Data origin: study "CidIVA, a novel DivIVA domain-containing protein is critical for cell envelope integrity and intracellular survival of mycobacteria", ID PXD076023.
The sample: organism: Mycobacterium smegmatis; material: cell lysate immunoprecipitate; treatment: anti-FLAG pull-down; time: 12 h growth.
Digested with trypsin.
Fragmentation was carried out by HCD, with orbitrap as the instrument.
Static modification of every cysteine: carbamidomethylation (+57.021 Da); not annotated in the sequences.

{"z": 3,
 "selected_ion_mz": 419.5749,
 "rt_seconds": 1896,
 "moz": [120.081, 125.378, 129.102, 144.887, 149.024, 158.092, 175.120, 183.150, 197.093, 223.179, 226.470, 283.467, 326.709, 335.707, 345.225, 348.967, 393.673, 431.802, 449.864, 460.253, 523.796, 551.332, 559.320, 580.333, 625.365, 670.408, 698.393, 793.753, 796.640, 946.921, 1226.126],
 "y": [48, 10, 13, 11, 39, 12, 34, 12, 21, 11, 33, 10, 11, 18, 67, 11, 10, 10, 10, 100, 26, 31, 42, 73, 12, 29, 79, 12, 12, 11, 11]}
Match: PLRPSFVDGLR
Est. probability: 99%
Modified residues: none | Monoisotopic mass: 1255.7037 Da | Precursor error: -0.7 ppm | Share of listed intensity explained: 67% | Bond coverage: 7 of 10 | Order not fixed by the main ion series: R3-S5, G9-L10
Peaks accounted for: 460.253: y4; 698.393: b6; 580.333: y10^2+; 345.225: y3; 120.081: Imm-F; 559.320: y5; 175.120: y1; 551.332: b5; 670.408: a6; 523.796: y9^2+; 158.092: y1-NH3; 183.150: a2